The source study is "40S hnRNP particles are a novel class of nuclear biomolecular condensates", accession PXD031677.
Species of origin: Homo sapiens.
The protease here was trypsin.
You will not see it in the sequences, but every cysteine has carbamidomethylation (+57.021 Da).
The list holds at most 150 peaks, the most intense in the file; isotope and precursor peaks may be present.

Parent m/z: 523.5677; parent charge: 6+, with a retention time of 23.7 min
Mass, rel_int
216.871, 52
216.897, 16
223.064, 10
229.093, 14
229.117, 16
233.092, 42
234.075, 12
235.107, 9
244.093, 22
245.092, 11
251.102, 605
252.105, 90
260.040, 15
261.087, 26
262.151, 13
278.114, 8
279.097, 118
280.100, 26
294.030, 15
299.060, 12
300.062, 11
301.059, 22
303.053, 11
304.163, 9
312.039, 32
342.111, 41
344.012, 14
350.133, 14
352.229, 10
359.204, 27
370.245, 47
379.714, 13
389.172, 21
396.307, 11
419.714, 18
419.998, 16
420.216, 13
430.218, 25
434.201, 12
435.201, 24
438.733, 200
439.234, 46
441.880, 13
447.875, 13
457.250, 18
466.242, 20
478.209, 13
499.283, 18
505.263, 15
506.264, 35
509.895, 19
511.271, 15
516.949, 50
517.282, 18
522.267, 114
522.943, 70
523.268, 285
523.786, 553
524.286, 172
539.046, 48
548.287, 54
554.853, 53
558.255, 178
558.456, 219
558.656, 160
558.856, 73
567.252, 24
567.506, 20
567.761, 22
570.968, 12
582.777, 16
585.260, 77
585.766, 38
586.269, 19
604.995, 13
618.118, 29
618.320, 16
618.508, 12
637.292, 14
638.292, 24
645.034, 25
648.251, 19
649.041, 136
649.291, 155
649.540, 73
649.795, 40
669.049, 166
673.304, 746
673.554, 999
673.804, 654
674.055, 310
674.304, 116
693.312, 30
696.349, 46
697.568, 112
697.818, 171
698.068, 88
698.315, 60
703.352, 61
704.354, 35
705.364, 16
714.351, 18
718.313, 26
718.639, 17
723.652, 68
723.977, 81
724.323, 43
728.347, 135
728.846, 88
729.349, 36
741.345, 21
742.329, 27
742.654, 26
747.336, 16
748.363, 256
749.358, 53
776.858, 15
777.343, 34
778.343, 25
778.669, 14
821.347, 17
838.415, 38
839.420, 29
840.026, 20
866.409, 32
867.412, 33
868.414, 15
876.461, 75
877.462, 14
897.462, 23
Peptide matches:
* DYAPPPRDYTYRDYGHSSSRDDYPSR - 90%
Molecular formula: C136H190N40O47; Calculated monoisotopic mass: 3135.3707 Da; Precursor mass error: -2.6 ppm; Cleavages seen: 8 of 25; Neutral mass: 3135.363 Da; Order taken from the database: D1-Y2, P4-D8, Y9-R12, D13-H16, S17-D21, D22-Y23, S25-R26
Interpreted peaks:
251.102: a2
252.105: a2 isotope
261.087: b2-H2O
262.151: y2
279.097: b2
280.100: b2 isotope
350.133: b3
359.204: y3
466.242: int PPRD
585.260: y10^2+
585.766: y10^2+ isotope
586.269: y10^2+ 2nd isotope
637.292: y5
673.304: y12-H2O^2+
673.804: y12-H2O^2+ isotope
674.304: y12-H2O^2+ 2nd isotope
742.329: y18^3+
748.363: b12^2+
821.347: y14^2+
Likely interfering peptide: GLKAELMER, charge 2, m/z 523.79; its peaks: y2 304.163, b4 370.245, y3 435.201, b5 499.283, y4 548.287, y7 876.461